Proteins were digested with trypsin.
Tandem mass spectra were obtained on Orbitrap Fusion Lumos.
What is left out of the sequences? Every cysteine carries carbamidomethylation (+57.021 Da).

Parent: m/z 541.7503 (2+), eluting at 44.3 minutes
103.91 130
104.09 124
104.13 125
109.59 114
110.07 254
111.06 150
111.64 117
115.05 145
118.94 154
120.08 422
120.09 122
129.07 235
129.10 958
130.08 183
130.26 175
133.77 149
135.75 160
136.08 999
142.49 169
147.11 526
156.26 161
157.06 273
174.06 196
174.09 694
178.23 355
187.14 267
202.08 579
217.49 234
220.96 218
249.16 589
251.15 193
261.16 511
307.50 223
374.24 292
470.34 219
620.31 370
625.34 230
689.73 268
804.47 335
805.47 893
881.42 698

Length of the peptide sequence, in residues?
10 residues.

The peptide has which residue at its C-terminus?
Residue: lysine (K).

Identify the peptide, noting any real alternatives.
NSGGFDMINK
Posterior probability: 99%

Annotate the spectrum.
{"y1": 147.11, "y2": 261.16, "y3": 374.24, "y5": 620.31, "y8": 881.42, "b2": 202.08, "y1-H2O": 129.10, "a2": 174.09, "imm(F)": 120.08}

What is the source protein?
ATP-dependent 6-phosphofructokinase, putative (PBANKA_0919900, A0A509AK36), residues 176 to 185.